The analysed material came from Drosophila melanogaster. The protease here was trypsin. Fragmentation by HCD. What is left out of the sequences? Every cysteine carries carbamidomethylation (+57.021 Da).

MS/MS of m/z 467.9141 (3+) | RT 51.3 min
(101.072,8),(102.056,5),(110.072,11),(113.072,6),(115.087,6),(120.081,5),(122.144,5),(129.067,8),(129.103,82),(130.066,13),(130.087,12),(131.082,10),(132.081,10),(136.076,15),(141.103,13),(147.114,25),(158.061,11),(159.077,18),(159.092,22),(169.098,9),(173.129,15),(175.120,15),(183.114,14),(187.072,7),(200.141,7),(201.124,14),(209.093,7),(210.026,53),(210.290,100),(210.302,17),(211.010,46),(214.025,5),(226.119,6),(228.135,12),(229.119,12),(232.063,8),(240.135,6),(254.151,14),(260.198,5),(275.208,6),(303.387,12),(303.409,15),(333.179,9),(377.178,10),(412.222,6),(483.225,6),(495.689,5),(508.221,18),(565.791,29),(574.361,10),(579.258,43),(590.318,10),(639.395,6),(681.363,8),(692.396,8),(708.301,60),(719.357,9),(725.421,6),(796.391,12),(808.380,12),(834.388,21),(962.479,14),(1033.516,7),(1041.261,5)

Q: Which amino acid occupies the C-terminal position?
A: Lysine, symbol K.

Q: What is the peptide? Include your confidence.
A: ASLPAKDEGTVGEK (confidence 0.99)

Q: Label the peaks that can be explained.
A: 102.056 (imm. E), 129.103 (y1-H2O), 130.087 (y1-NH3), 131.082 (a2), 147.114 (y1), 159.077 (b2), 254.151 (b3-H2O), 333.179 (y3), 565.791 (y11 2+), 590.318 (y6), 719.357 (y7), 834.388 (y8), 962.479 (y9), 1033.516 (y10)

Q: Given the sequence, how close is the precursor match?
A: A theoretical m/z of 467.9122 puts the error at +4.1 ppm.

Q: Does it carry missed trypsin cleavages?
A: Yes, 1; the enzyme did not cut after K6.